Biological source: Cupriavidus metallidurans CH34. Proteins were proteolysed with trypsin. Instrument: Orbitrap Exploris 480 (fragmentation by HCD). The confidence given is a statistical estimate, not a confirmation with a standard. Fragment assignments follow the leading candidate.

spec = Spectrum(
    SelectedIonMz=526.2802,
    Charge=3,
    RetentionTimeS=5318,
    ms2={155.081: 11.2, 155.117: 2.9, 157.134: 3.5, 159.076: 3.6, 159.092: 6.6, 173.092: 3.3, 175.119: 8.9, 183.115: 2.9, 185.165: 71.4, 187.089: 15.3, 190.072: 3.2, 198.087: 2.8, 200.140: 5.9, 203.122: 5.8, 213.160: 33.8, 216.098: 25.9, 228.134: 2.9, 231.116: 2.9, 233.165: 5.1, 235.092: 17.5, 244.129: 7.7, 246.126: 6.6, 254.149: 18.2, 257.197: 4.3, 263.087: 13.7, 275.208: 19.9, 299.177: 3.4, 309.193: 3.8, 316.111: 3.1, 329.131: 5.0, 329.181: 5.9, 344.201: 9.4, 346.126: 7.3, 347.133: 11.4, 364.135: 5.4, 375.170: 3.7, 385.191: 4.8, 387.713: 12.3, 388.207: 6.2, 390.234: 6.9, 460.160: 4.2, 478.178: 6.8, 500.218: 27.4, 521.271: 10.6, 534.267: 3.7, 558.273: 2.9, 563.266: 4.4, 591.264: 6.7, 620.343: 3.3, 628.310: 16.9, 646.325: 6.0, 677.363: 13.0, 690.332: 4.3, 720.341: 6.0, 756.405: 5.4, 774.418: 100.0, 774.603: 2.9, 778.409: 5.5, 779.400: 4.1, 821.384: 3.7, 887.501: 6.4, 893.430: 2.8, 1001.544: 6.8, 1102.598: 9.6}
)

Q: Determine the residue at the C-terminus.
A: Residue: lysine (K).

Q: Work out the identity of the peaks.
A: y2+ +KK 275.208, y3+ +D 390.234, y4+ +M 521.271, y5+ +V 620.343, y6+ +G 677.363, y7+ +P 774.418, y7++ 387.713, y8+ +I 887.501, y9+ +N 1001.544, y10+ +T 1102.598, b2+ +LV 213.160, b3+ +M 344.201, b6+ +MTN 690.332, y2-H2O+ 257.197, y7-H2O+ 756.405, b5-H2O+ 558.273, a2+ 185.165, internal PG 155.081, internal TN-H2O 198.087, internal NI-CO 200.140, internal VM-CO 203.122, internal TN 216.098, internal NI 228.134, internal VM 231.116, internal MM-CO 235.092, internal DK 244.129, internal PGV 254.149, internal MM 263.087, internal TNI 329.181, internal MMT-H2O 346.126, internal MMT 364.135, internal MDK 375.170, internal PGVM 385.191, internal MMTN 478.178, internal PGVMD 500.218, internal PGVMDK 628.310

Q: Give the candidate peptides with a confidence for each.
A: {"LVMMTNIPGVMDKK": "confident"}

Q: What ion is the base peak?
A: m/z: 774.418 | Ion: y7+ | Description: the last 7 residues (PGVMDKK), charge 1+

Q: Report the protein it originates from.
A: Acetylglutamate kinase (argB, Q1LS50), residues 225 to 238.

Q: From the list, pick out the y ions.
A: y2, y3, y4, y5, y6, y7, y8, y9 and y10.

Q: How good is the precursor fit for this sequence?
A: Calculated m/z 526.2802 implies an error of +0.1 ppm.